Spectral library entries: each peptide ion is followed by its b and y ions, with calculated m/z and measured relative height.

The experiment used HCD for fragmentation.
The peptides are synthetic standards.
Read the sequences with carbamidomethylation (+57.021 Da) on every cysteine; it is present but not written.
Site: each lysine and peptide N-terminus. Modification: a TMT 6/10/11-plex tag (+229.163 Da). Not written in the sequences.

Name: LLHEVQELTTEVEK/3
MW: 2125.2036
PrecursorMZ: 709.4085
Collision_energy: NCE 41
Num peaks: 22
297.202 450 b_3(2+)
343.254 160 b_1
361.724 999 b_4(2+)
376.276 390 y_1
411.258 350 b_5(2+)
456.338 430 b_2
475.287 480 b_6(2+)
505.318 420 y_2
539.808 420 b_7(2+)
593.397 340 b_3
596.350 50 b_8(2+)
604.387 330 y_3
722.440 450 b_4
733.429 170 y_4
821.508 230 b_5
834.477 200 y_5
935.525 230 y_6
949.567 70 b_6
1048.609 50 y_7
1078.609 70 b_7
1177.651 30 y_8
1191.693 10 b_8

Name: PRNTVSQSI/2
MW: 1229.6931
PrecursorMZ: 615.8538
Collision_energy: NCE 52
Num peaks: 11
132.102 999 y_1
219.134 415 y_2
349.711 454 b_4(2+)
399.245 143 b_5(2+)
442.761 182 b_6(2+)
483.324 260 b_2
597.367 260 b_3
698.415 246 b_4
797.483 117 b_5
884.515 195 b_6
1012.574 130 b_7

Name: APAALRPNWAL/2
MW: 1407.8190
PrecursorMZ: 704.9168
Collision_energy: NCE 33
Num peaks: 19
203.139 20 y_2
301.207 999 b_1
389.218 10 y_3
398.260 20 b_2
405.263 140 b_6(2+)
469.297 30 b_3
510.811 40 b_8(2+)
540.334 60 b_4
554.817 30 y_10(2+)
600.314 50 y_5
603.851 50 b_9(2+)
639.369 130 b_10(2+)
653.418 50 b_5
756.415 10 y_6
809.519 20 b_6
869.499 10 y_7
940.536 20 y_8
1011.573 10 y_9
1108.626 370 y_10

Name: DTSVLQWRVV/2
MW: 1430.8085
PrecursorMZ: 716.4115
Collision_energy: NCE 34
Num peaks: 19
118.086 20 y_1
217.155 140 y_2
344.200 30 y_5(2+)
345.197 789 b_1
373.256 110 y_3
446.245 180 b_2
533.277 340 b_3
559.335 150 y_4
608.338 999 b_8(2+)
632.345 759 b_4
657.872 180 b_9(2+)
687.394 130 y_5
745.429 529 b_5
800.478 130 y_6
873.488 519 b_6
899.546 60 y_7
986.578 120 y_8
1059.567 50 b_7
1087.626 370 y_9

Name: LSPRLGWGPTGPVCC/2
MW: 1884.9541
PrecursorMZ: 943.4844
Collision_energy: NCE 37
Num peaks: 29
179.048 200 y_1
339.079 999 y_2
343.254 420 b_1
430.286 320 b_2
438.148 20 y_3
520.316 20 b_7(2+)
535.200 190 y_4
548.827 100 b_8(2+)
592.222 190 y_5
597.353 40 b_9(2+)
647.877 120 b_10(2+)
676.388 539 b_11(2+)
683.440 70 b_4
693.269 20 y_6
724.914 310 b_12(2+)
774.448 310 b_13(2+)
790.322 90 y_7
847.344 100 y_8
853.546 50 b_6
854.464 160 b_14(2+)
1033.423 20 y_9
1039.625 70 b_7
1096.646 100 b_8
1193.699 20 b_9
1294.747 50 b_10
1351.768 90 b_11
1456.682 90 y_13
1543.714 90 y_14
1547.890 40 b_13

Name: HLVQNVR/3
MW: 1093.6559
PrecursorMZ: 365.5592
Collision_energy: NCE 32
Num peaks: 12
175.119 220 y_1
184.118 100 b_1(2+)
240.660 60 b_2(2+)
274.187 60 y_2
290.194 10 b_3(2+)
367.229 999 b_1
388.230 170 y_3
480.313 430 b_2
516.289 559 y_4
579.382 60 b_3
615.357 150 y_5
728.441 20 y_6

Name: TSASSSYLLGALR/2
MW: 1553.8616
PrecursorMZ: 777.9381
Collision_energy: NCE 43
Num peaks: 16
175.119 999 y_1
288.203 130 y_2
331.218 340 b_1
416.262 210 y_4
418.250 260 b_2
489.287 300 b_3
529.346 100 y_5
576.319 300 b_4
642.430 70 y_6
663.351 360 b_5
750.383 679 b_6
805.493 60 y_7
913.446 300 b_7
979.557 70 y_9
1026.531 130 b_8
1224.658 50 y_12

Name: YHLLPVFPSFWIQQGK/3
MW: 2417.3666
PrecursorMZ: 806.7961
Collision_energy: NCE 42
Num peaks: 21
265.650 80 b_2(2+)
322.192 150 b_3(2+)
376.276 170 y_1
378.734 150 b_4(2+)
393.234 350 b_1
427.260 60 b_5(2+)
433.297 390 y_2
476.795 40 b_6(2+)
530.292 999 b_2
550.329 20 b_7(2+)
561.356 200 y_3
642.371 50 b_9(2+)
643.377 709 b_3
689.414 170 y_4
756.461 609 b_4
802.498 90 y_5
853.513 40 b_5
952.582 80 b_6
988.578 30 y_6
1099.650 40 b_7
1319.731 10 y_9

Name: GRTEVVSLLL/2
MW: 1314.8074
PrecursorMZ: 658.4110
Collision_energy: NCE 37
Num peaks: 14
132.102 50 y_1
245.186 230 y_2
386.729 90 b_5(2+)
436.264 190 b_6(2+)
443.293 20 b_2
479.780 999 b_7(2+)
536.322 899 b_8(2+)
592.864 370 b_9(2+)
673.383 40 b_4
772.451 40 b_5
871.520 40 b_6
958.552 160 b_7
1071.636 140 b_8
1184.720 20 b_9

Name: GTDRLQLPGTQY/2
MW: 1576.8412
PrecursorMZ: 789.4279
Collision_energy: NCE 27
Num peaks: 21
287.192 30 b_1
310.140 90 y_2
388.239 40 b_2
450.759 100 b_6(2+)
503.266 350 b_3
507.301 220 b_7(2+)
555.827 100 b_8(2+)
565.262 959 y_5
584.338 50 b_9(2+)
634.862 240 b_10(2+)
659.367 90 b_4
678.346 160 y_6
698.891 999 b_11(2+)
772.451 130 b_5
900.510 250 b_6
1013.594 749 b_7
1075.589 350 y_9
1167.668 70 b_9
1190.616 30 y_10
1268.716 120 b_10
1291.664 40 y_11

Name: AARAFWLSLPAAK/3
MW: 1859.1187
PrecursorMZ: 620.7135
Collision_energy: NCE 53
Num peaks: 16
264.676 515 b_3(2+)
301.207 741 b_1
372.244 575 b_2
373.729 257 b_5(2+)
376.276 999 y_1
447.313 939 y_2
466.769 242 b_6(2+)
518.350 863 y_3
523.311 121 b_7(2+)
528.346 227 b_3
566.827 91 b_8(2+)
599.383 76 b_4
615.403 500 y_4
746.451 136 b_5
932.530 91 b_6
1045.615 45 b_7

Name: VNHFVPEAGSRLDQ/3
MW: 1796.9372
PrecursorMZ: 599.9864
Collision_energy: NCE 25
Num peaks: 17
147.076 23 y_1
290.674 197 b_3(2+)
364.208 999 b_4(2+)
413.742 987 b_5(2+)
443.282 12 b_2
486.741 987 y_9(2+)
526.790 35 b_7(2+)
536.275 58 y_10(2+)
562.309 23 b_8(2+)
580.340 232 b_3
675.342 58 y_6
727.409 93 b_4
746.379 105 y_7
826.477 360 b_5
875.422 46 y_8
972.474 720 y_9
1071.543 46 y_10

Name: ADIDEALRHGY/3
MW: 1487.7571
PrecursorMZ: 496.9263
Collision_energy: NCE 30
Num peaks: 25
182.081 290 y_1
239.103 390 y_2
266.635 30 y_4(2+)
301.207 60 b_1
323.177 140 y_5(2+)
358.696 340 y_6(2+)
376.162 190 y_3
416.234 959 b_2
423.217 390 y_7(2+)
480.730 120 y_8(2+)
529.318 539 b_3
532.263 320 y_4
537.272 100 y_9(2+)
557.309 789 b_8(2+)
594.786 10 y_10(2+)
625.838 340 b_9(2+)
644.345 999 b_4
645.347 769 y_5
654.349 190 b_10(2+)
716.384 370 y_6
773.388 330 b_5
844.425 110 b_6
845.426 180 y_7
957.509 20 b_7
960.453 60 y_8

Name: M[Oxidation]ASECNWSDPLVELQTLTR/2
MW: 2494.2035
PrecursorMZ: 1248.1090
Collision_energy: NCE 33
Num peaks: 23
175.119 80 y_1
276.167 30 y_2
377.206 100 b_1
389.251 30 y_3
448.243 50 b_2
490.298 60 y_4
535.275 40 b_3
618.357 60 y_5
664.317 60 b_4
731.441 150 y_6
824.348 20 b_5
860.484 140 y_7
938.391 40 b_6
959.552 40 y_8
1072.636 10 y_9
1124.470 40 b_7
1169.689 999 y_10
1211.502 20 b_8
1284.716 60 y_11
1326.529 190 b_9
1371.748 80 y_12
1557.827 20 y_13
1671.870 10 y_14